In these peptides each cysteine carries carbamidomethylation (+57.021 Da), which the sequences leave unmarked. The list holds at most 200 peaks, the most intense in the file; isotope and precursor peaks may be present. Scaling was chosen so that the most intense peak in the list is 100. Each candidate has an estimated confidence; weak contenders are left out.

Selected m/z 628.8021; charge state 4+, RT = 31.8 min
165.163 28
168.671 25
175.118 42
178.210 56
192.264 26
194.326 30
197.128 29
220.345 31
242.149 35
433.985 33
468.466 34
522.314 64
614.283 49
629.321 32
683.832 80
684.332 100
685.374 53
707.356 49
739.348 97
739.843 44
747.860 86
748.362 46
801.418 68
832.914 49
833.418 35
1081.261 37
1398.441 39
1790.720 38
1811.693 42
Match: QLENEYAGIQGDM[Oxidation]AYKYPIHR
Confidence: 90%
Modifications: oxidation on M13 | Chemical formula: C111H166N30O35S | Error: -2.4 ppm | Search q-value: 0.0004 | Protein: Aspartate-semialdehyde dehydrogenase (asd, A5FKA9) | Taxon: Flavobacterium johnsoniae | Observed mass: 2511.179 Da
Peaks accounted for: y1 +R (175.12) | y4 +PIH (522.31) | y5 +Y (685.37) | y11^2+ (683.83) | y12^2+ +Q (747.86) | y14^2+ +GI (832.91) | b2 +QL (242.15) | b5 +ENE (614.28) | y12-NH3^2+ (739.35) | y11^2+ iso1 (684.33) | y12-NH3^2+ iso1 (739.84) | y12^2+ iso1 (748.36) | y14^2+ iso1 (833.42)

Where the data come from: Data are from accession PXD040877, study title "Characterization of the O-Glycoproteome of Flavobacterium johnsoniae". Taxonomy: Flavobacterium johnsoniae UW101. Conditions of this sample: strain: UW101; extract: SDS-PAGE gel bands, trypsin digest. The digestion used trypsin. Which instrument? Orbitrap Fusion Lumos.